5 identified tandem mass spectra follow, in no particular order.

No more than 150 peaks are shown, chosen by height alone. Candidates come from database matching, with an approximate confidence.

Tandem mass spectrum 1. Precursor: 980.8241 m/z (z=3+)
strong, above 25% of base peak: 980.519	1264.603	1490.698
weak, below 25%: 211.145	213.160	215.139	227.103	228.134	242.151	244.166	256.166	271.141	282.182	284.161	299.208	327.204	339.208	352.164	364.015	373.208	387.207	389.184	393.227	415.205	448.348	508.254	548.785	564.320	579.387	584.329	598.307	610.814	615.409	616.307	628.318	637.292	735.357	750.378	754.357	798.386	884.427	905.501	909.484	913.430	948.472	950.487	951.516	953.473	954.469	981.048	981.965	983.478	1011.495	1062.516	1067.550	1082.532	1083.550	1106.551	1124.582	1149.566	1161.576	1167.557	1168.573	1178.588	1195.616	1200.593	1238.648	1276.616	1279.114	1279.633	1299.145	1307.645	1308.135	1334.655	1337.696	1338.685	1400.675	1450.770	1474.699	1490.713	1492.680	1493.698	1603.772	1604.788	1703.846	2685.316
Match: AALAGGTTMIVDHVIPEPGC[Carbamidomethyl]SLLEAFDR (good)
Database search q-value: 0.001
Peaks accounted for:
211.15  internal-IP
213.16  internal-IV
227.10  internal-PE
242.15  internal-LAG
256.17  b3
299.21  a4
327.20  b4
352.16  internal-VDH
508.25  y4
610.81  b13-H2O(2+)
637.29  y5
750.38  y6
950.49  y8
1083.55  b12-H2O
1149.57  y20(2+)
1167.56  y10
1264.60  y11
1279.11  y23(2+)
1299.15  y24-NH3(2+)
1307.65  y24(2+)
1334.66  y25-NH3(2+)
1337.70  b14
1450.77  b15
1490.70  y13
1603.77  y14
1604.79  y14 iso1
2685.32  y25

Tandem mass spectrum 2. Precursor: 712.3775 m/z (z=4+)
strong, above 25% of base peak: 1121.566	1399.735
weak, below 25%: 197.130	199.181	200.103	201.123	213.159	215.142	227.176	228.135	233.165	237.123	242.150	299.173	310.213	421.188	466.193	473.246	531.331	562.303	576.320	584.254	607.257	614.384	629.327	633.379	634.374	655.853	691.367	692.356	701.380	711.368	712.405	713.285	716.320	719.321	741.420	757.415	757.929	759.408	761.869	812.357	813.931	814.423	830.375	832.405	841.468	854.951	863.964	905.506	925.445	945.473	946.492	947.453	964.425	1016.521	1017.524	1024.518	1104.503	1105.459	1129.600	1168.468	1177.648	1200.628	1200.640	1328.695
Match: ESDHIHIIALAQALNVPVLVEYMDR (firm)
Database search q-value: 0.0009
Peaks accounted for:
197.13  internal-VP
199.18  internal-II-CO
200.10  internal-AQ
213.16  internal-VL
227.18  internal-II
228.14  internal-LN
299.17  internal-ALN
310.21  internal-PVL
421.19  y3
473.25  b8(2+)
584.25  y4
655.85  b12-H2O(2+)
691.37  b13-H2O(2+)
719.32  b6
812.36  y6
813.93  b15(2+)
832.41  b7
854.95  b16-NH3(2+)
925.45  y7
945.47  b8
1016.52  b9
1017.52  b9 iso1
1024.52  y8
1121.57  y9
1129.60  b10
1200.64  b11
1328.70  b12
1399.74  b13

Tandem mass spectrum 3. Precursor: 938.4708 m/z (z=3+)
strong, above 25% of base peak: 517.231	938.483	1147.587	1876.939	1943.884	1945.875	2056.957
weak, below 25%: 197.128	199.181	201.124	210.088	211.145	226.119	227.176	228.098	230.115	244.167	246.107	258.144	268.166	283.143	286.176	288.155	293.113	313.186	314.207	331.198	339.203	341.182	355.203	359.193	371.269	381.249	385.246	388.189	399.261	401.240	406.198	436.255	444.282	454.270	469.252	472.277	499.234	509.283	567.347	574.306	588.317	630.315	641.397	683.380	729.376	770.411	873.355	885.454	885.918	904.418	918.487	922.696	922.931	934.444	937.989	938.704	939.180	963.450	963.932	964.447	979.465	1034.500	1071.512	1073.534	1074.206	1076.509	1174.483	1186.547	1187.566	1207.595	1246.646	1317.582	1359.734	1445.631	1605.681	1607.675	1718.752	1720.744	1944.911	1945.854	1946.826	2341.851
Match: ASSILLTAIPQIC[Carbamidomethyl]QMDWDSTINAHK (firm)
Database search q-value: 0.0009
Peaks accounted for:
228.10  b3-H2O
246.11  b3
268.17  internal-LTA-H2O
286.18  internal-LTA
288.16  internal-SSI
314.21  internal-SIL
331.20  a4
339.20  internal-IPQ
341.18  b4-H2O
355.20  y3
359.19  b4
399.26  internal-LLTA
401.24  internal-SSIL
444.28  a5
454.27  b5-H2O
469.25  y4
472.28  b5
499.23  internal-PQIC[Carbamidomethyl]
567.35  b6-H2O
683.38  y6
770.41  y7
885.45  y8
963.45  y16-H2O(2+)
963.93  y16-NH3(2+)
1071.51  y9
1186.55  y10
1317.58  y11
1445.63  y12
1605.68  y13
1718.75  y14
1943.88  y16
2056.96  y17

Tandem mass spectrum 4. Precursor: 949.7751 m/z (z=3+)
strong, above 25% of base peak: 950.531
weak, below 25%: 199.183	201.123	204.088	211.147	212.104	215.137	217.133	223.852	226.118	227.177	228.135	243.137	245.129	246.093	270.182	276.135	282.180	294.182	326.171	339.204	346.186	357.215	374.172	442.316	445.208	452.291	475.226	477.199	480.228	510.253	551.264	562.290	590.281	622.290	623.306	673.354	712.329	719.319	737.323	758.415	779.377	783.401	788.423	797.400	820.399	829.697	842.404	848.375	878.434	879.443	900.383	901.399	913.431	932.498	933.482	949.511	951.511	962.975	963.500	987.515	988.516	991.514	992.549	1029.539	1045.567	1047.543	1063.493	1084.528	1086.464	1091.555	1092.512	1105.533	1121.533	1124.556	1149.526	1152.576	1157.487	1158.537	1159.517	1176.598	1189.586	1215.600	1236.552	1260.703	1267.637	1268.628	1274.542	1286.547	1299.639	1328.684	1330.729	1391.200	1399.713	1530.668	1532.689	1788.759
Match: GVISLPSYEIEEPFEAWYDFEGNR (firm)
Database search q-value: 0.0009
Peaks accounted for:
270.18  b3
339.20  b4-H2O
346.19  y3
357.22  b4
374.17  internal-EPF
445.21  internal-PFEA
452.29  b5-H2O
475.23  y4
477.20  internal-PSYE
590.28  internal-PSYEI
622.29  y5
719.32  y6-H2O
737.32  y6
900.38  y7
1086.46  y8
1157.49  y9
1286.55  y10
1299.64  b12-H2O
1530.67  y12
1788.76  y14

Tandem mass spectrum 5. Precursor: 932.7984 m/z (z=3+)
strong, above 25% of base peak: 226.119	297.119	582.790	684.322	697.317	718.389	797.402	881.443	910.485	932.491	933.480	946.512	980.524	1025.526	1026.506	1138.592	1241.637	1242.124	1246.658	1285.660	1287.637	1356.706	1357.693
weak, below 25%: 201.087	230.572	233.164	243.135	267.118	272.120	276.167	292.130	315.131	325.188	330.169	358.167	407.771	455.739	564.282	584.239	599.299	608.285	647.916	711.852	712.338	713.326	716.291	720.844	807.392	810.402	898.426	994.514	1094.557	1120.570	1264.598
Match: EANPQGDGHPPLNLAFLDILSEFSSK (good)
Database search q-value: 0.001
Peaks accounted for:
201.09  b2
226.12  internal-PQ
297.12  b3-H2O
315.13  b3
325.19  internal-PLN
455.74  y8(2+)
684.32  y6
711.85  b14-H2O(2+)
712.34  b14-NH3(2+)
720.84  b14(2+)
797.40  y7
910.49  y8
1025.53  y9
1120.57  y10-H2O
1138.59  y10
1241.64  y23(2+)
1285.66  y11
1356.71  y12

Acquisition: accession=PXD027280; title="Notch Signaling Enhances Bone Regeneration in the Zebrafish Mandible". This sample is of Danio rerio origin. The proteins had been digested by trypsin. Acquisition instrument: Q Exactive HF. Processing: isotope clusters collapsed and converted to charge 1; other peaks left as measured.